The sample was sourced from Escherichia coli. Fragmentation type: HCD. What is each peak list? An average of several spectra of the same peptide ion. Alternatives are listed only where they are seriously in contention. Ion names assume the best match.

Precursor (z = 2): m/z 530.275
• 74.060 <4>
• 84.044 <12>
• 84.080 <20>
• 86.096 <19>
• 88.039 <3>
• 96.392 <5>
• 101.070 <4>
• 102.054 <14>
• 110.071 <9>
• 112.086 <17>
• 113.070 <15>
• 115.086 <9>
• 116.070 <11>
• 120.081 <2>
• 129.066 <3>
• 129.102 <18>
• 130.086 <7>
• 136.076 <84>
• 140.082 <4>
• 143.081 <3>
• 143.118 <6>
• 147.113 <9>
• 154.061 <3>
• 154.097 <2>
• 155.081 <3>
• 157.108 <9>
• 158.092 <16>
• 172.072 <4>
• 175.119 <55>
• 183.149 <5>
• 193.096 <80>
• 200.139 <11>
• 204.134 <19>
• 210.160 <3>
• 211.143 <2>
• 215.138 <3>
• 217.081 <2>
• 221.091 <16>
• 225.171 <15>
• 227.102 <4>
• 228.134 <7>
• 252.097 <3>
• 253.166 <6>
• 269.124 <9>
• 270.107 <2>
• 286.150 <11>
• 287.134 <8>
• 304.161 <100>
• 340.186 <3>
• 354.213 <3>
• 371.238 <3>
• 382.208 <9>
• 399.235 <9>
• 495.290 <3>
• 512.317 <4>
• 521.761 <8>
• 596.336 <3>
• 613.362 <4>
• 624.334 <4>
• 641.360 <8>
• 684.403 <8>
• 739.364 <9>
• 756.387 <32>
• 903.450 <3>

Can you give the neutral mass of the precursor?
In daltons, 1058.535, from (m/z − 1.00728) × 2.

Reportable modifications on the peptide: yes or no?
Nope.

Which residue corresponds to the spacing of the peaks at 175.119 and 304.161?
That is a gap of 129.042, so it matches glutamate (E) (residue mass 129.043).

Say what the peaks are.
immonium E-H2O at 84.044 | immonium L/I at 86.096 | immonium D at 88.039 | immonium E at 102.054 | immonium R-NH3 at 112.086 | y(1)-H2O at 157.108 | y(1)-NH3 at 158.092 | y(1) at 175.119 | b(2)-NH3 at 253.166 | y(2)-H2O at 286.150 | y(2)-NH3 at 287.134 | y(2) at 304.161 | a(3) at 371.238 | b(3)-NH3 at 382.208 | b(3) at 399.235 | b(4)-NH3 at 495.290 | b(4) at 512.317 | p-NH3²⁺ at 521.761 | a(5) at 613.362 | b(5)-NH3 at 624.334 | b(5) at 641.360 | b(6)-NH3 at 739.364 | b(6) at 756.387

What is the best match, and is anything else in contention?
{"RLEIEDER": 0.99}